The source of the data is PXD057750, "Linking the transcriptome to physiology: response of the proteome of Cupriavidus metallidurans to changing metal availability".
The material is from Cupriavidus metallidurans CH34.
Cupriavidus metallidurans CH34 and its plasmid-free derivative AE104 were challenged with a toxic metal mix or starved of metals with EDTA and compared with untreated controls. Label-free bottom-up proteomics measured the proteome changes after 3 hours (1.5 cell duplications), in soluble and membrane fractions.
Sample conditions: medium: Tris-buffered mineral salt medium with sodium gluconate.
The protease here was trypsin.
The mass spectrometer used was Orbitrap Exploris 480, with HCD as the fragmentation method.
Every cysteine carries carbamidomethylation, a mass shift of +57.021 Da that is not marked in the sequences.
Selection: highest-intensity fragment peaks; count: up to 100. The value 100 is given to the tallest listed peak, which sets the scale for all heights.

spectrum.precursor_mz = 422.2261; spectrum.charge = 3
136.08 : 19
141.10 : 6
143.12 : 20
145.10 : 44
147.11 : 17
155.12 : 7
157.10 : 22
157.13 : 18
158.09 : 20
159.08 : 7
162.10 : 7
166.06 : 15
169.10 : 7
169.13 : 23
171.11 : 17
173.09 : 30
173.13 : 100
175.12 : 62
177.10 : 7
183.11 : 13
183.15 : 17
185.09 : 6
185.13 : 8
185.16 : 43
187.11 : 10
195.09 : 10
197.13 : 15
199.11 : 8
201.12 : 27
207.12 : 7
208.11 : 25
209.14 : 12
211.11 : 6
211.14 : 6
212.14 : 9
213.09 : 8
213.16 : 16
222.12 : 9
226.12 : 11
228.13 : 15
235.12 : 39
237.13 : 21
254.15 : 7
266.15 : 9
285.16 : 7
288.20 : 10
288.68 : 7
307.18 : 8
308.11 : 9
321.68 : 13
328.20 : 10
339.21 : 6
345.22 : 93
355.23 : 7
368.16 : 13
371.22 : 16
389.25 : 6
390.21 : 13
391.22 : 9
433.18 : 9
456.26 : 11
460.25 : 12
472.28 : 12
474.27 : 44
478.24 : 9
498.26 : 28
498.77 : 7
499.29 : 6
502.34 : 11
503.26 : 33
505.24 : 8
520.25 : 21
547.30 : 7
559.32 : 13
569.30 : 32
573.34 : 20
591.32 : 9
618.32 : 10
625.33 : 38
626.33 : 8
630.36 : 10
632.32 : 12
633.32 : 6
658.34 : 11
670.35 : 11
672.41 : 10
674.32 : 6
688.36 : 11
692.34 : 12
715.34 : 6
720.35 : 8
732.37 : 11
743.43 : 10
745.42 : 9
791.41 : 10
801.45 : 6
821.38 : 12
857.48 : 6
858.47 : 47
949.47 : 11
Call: ATPHGIN(deam)VEGLR (prob. 98%)
Modified residues: deamidation on N7 | Calculated monoisotopic mass: 1263.6571 Da | Precursor error: -0.5 ppm | Backbone bonds with an ion: 10 of 11 | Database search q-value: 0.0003 | From protein: Acyl-[acyl-carrier-protein]--UDP-N-acetylglucosamine O-acyltransferase (lpxA, Q1LNE6) | Location: 192-203 | Measured neutral mass: 1263.656 Da | Residues whose order the peaks leave open: A1-T2
Fragment matches: a2+ 145.10, y1-NH3+ 158.09, b2+ 173.09, y1+ 175.12, y2+ 288.20, y3-NH3+ 328.20, y3+ 345.22, y4-H2O+ 456.26, y4+ 474.27, y9++ 498.26, internal-PHGIN(deam) 520.25, y5+ 573.34, y6-H2O+ 670.35, y6+ 688.36, b7+ 692.34, b8+ 791.41, y7+ 801.45, y8+ 858.47